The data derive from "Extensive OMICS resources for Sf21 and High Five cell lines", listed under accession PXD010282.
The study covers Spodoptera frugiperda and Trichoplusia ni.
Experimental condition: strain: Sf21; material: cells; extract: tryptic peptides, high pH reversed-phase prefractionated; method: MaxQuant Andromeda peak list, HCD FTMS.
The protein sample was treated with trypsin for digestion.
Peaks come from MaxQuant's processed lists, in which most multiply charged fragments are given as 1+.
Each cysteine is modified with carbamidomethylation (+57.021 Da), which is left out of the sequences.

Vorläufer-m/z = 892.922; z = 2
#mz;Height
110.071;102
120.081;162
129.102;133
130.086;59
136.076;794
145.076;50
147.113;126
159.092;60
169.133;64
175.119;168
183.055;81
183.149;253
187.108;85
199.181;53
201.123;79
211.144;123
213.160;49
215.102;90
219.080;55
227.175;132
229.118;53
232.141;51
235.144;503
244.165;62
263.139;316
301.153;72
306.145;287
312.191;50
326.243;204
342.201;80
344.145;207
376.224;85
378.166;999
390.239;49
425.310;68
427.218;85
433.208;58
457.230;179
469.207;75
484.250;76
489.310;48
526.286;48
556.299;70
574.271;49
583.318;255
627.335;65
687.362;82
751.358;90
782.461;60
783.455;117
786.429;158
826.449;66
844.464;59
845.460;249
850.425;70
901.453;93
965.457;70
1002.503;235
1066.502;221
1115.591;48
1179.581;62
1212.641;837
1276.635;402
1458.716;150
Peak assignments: 175.119 -> y1; 232.141 -> y2; 751.358 -> y6; 850.425 -> y7; 965.457 -> y8; 1066.502 -> y9; 1179.581 -> y10; 1276.635 -> y11; 263.139 -> b2; 378.166 -> b3; 687.362 -> y6-CH4SO; 786.429 -> y7-CH4SO; 901.453 -> y8-CH4SO; 1002.503 -> y9-CH4SO; 1115.591 -> y10-CH4SO; 1212.641 -> y11-CH4SO; 1458.716 -> y13-CH4SO; 235.144 -> a2; 312.191 -> internal PIT; 427.218 -> internal PITD; 526.286 -> internal PITDV; 136.076 -> Imm-Y
Proposed peptide: YVDMPITDVLQM[Oxidation]MGR
Assignment confidence: 0.60
Alternative assignments: YVDMPITDVLQMM[Oxidation]GR, 0.40
The fragments leave the site open.